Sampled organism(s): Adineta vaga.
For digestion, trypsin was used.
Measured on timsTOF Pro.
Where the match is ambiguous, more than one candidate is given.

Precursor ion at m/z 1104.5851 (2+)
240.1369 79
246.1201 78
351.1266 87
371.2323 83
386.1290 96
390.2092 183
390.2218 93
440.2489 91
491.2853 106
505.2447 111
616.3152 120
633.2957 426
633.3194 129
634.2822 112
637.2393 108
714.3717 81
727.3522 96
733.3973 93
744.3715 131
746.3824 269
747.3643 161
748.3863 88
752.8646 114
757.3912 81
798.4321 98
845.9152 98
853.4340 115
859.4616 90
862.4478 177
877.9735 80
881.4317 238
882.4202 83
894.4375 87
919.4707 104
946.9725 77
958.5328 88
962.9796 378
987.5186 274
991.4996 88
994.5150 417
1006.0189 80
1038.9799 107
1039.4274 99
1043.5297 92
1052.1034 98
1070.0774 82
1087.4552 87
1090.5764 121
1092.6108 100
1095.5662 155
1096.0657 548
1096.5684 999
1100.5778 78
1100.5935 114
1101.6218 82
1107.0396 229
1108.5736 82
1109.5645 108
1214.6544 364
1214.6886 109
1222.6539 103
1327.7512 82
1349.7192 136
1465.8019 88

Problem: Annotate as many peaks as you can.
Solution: y3 at 390.2092, y4 at 505.2447, y5 at 633.2957, y6 at 746.3824, y7 at 859.4616, y8 at 987.5186, y9 at 1100.5935, y10 at 1214.6544, y11 at 1327.7512, y14^2+ at 862.4478, y15^2+ at 919.4707, y16^2+ at 962.9796, b4 at 371.2323, b6 at 616.3152, b7 at 744.3715, b8 at 881.4317, b9 at 994.5150, b10 at 1108.5736, b12 at 1349.7192, y14-18^2+ at 853.4340, b7-17 at 727.3522, precursor-18^2+ at 1095.5662, precursor-17^2+ at 1096.0657, precursor-17^2+ isotope at 1096.5684

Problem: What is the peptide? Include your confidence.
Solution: AVISNMQHLNLQIIQDQSR (confidence 99%)

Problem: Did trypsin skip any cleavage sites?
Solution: No missed cleavages.